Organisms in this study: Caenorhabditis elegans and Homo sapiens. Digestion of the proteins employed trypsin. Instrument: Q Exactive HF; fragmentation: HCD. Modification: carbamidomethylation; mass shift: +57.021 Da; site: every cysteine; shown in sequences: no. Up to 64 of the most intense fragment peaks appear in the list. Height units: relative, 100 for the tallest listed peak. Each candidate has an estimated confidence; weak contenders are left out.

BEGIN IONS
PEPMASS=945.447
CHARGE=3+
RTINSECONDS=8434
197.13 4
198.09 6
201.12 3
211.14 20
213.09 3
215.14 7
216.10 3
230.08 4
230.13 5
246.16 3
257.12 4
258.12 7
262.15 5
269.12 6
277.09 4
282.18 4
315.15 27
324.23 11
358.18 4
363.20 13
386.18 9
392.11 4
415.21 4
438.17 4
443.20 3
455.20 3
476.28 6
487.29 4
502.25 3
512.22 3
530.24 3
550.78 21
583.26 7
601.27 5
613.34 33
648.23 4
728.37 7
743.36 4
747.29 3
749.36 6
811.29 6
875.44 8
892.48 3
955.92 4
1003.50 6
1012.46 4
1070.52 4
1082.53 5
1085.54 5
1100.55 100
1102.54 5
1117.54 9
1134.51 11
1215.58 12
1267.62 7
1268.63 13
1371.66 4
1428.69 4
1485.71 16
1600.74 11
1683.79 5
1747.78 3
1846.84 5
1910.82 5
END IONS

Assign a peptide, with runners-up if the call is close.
{"GAWAGSAPLIYM[Oxidation]N[Deamidated]GGGVDPGAFDHITSR": "99%"}

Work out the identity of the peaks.
262.15 -> y2 | 363.20 -> y3 | 476.28 -> y4 | 613.34 -> y5 | 728.37 -> y6 | 875.44 -> y7 | 1003.50 -> y9 | 502.25 -> y9++ | 1100.55 -> y10 | 550.78 -> y10++ | 1215.58 -> y11 | 1371.66 -> y13 | 1428.69 -> y14 | 1485.71 -> y15 | 743.36 -> y15++ | 1600.74 -> y16 | 1747.78 -> y17 | 1910.82 -> y18 | 955.92 -> y18++ | 1012.46 -> y19++ | 1117.54 -> y21++ | 315.15 -> b3 | 386.18 -> b4 | 443.20 -> b5 | 530.24 -> b6 | 601.27 -> b7 | 230.13 -> y4-NH3++ | 1082.53 -> y10-H2O | 1846.84 -> y18-CH4SO | 1085.54 -> y21-CH4SO++ | 512.22 -> b6-H2O | 583.26 -> b7-H2O | 197.13 -> internal IT-H2O | 198.09 -> internal AGS-H2O | 211.14 -> internal PL | 213.09 -> internal DP | 215.14 -> internal IT | 216.10 -> internal AGS | 258.12 -> internal AW | 282.18 -> internal APL | 324.23 -> internal PLI | 487.29 -> internal PLIY | 749.36 -> internal PLIYM[Oxidation]N[Deamidated]